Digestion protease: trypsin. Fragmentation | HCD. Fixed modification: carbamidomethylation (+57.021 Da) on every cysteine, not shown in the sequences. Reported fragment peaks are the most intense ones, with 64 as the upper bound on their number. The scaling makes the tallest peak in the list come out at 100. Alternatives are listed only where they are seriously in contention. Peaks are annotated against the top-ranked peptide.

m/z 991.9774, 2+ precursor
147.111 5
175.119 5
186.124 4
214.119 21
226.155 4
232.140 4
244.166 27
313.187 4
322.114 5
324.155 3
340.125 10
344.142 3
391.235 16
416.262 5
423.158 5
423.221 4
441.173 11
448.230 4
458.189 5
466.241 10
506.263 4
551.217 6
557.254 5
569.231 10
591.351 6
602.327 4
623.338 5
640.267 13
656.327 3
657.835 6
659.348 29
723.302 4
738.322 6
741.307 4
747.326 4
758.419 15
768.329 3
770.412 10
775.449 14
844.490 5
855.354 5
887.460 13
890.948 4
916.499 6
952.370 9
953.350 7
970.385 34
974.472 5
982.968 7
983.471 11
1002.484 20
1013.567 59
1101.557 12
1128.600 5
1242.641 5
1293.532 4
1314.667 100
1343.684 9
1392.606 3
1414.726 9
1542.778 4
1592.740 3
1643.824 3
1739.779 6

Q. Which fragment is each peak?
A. y1 147.111 | y2-H2O 226.155 | y2 244.166 | b3-H2O 322.114 | int. PPE 324.155 | b3 340.125 | y3 391.235 | b4-H2O 423.158 | int. PPEV 423.221 | b4 441.173 | b5-H2O 551.217 | b5 569.231 | y5 591.351 | int. PPEVTV 623.338 | b6 640.267 | b7-H2O 723.302 | b14-H2O++ 738.322 | b7 741.307 | b14++ 747.326 | b8 855.354 | y16++ 890.948 | b9-H2O 952.370 | b9-NH3 953.350 | b9 970.385 | precursor-H2O++ 982.968 | precursor-NH3++ 983.471 | y9 1013.567 | y10 1128.600 | y11 1242.641 | b12 1293.532 | y12 1343.684 | b13 1392.606 | y13 1414.726 | y14 1542.778 | b15 1592.740 | y15 1643.824 | b16 1739.779

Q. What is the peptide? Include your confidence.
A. {"SN[+0.9840]HTQATNDPPEVTVFPK": "high"}

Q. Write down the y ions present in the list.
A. y1, y2, y3, y5, y9, y10, y11, y12, y13, y14, y15 and y16.